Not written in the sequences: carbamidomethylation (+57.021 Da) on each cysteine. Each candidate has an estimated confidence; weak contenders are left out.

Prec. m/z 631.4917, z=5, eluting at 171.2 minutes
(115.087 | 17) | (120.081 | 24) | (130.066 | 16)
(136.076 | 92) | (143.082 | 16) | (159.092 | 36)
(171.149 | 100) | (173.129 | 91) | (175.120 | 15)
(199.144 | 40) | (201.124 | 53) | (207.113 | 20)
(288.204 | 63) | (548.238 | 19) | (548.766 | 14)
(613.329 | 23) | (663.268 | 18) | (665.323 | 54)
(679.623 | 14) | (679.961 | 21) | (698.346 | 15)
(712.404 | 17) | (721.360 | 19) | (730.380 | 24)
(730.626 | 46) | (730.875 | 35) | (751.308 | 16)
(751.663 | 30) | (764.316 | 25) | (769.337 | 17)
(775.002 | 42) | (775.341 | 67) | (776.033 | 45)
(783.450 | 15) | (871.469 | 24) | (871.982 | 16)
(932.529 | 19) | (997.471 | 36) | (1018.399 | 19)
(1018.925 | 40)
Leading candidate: LLHHDDHEVLADTCWALSYLTDGSNDR
Match probability: 0.60
Alternative assignments: n/a
Peak assignments: 175.120 (y1+ +R), 548.238 (y5+), 663.268 (y6+ +D), 764.316 (y7+ +T), 548.766 (b9++), 698.346 (b12++ +LAD), 136.076 (Imm-Y), 159.092 (Imm-W)

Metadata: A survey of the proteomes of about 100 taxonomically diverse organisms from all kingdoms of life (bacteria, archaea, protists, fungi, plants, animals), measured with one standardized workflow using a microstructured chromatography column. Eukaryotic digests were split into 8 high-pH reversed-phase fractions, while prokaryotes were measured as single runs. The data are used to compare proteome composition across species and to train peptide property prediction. Sample conditions: organism: Gallus gallus; fraction: high-pH fraction 7. Proteins were subjected to digestion with trypsin. Data were collected with HCD fragmentation on Q Exactive.